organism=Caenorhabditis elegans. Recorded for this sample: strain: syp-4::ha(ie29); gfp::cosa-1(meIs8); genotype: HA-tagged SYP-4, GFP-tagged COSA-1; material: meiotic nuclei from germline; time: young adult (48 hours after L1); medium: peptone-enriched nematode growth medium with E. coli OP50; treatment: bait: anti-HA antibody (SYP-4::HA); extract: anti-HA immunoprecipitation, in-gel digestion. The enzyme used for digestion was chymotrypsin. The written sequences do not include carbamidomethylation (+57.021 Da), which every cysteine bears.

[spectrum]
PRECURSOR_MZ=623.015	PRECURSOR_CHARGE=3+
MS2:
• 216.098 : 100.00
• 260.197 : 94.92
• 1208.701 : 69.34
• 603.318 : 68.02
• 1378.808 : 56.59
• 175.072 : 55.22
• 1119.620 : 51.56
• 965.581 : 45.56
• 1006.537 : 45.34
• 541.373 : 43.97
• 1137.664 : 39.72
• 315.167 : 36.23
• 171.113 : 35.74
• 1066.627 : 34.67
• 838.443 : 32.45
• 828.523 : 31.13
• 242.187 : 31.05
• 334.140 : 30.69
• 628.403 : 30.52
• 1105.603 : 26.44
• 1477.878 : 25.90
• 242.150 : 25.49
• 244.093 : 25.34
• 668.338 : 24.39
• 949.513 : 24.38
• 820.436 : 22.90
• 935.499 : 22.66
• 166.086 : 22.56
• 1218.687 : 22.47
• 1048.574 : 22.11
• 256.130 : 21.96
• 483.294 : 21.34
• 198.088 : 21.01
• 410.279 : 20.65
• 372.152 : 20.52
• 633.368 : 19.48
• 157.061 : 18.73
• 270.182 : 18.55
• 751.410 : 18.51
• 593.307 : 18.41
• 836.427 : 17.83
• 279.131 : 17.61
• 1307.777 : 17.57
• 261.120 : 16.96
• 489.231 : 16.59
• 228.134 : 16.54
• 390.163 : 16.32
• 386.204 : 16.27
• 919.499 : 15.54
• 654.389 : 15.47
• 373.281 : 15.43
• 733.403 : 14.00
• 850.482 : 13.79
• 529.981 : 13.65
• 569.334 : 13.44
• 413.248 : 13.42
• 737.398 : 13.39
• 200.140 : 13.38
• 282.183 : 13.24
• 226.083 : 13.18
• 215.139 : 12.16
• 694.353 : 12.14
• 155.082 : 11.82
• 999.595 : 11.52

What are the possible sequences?
SSSQVAVAATHSLSPALKL (almost certain)

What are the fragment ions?
ion	m/z
b2-H2O+	157.061
internal VA	171.113
b2+	175.072
internal SQ-H2O	198.088
internal QV-CO	200.140
internal SQ	216.098
internal QV	228.134
internal AVA	242.150
y2-H2O+	242.187
b3-H2O+	244.093
internal SPA	256.130
y2+	260.197
internal VAV	270.182
internal PAL	282.183
internal SQV	315.167
b4-H2O+	372.152
y3+	373.281
internal SQVA	386.204
b4+	390.163
internal PALK	410.279
y9++	483.294
b5+	489.231
y5+	541.373
y11++	569.334
y6+	628.403
y13++	654.389
y8+	828.523
y9+	965.581
y10+	1066.627
y11+	1137.664
y12+	1208.701
y13+	1307.777
y14+	1378.808
y15+	1477.878

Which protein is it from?
Probable voltage-dependent anion-selective channel (vdac-1, Q21752), residues 239 to 257.

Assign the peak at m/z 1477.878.
m/z 1477.878 is y15+: the last 15 residues (VAVAATHSLSPALKL), charge 1+.